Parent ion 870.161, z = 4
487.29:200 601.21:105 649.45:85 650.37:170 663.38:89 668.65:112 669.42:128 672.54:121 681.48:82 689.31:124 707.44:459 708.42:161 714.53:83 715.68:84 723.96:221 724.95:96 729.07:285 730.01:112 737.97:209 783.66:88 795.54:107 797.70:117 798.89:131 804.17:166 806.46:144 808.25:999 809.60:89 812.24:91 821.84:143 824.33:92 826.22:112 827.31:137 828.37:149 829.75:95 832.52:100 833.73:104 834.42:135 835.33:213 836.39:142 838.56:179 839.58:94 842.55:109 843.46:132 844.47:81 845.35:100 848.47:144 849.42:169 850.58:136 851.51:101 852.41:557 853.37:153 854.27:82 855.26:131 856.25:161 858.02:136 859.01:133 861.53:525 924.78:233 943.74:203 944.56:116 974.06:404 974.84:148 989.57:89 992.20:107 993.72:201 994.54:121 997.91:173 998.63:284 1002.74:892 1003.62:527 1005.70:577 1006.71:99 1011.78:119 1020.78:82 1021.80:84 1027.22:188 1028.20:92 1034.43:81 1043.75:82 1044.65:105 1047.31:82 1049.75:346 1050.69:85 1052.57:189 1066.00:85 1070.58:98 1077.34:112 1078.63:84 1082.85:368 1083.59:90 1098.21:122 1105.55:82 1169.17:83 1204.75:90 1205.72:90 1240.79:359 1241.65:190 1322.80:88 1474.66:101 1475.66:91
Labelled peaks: 487.29 is y4 | 650.37 is y5 | 707.44 is y6 | 835.33 is y7 | 998.63 is y8 | 1002.74 is y19++ | 681.48 is b12++ | 1474.66 is b13 | 737.97 is b13++ | 1240.79 is b24++ | 708.42 is y6 13C | 836.39 is y7 13C | 1475.66 is b13 13C
Peptide call: TM[+15.9949]VNISDQTMHSIPTSPSHGSIAAYQGYSPQR - 0.50; TMVNISDQTM[+15.9949]HSIPTSPSHGSIAAYQGYSPQR - 0.40
Observed mass: 3476.615 Da

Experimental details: Fragmentation was carried out by CID, with Orbitrap Fusion ETD as the instrument. Fragments were measured at unit resolution, so match them within 0.5 m/z. The peptides are synthetic standards.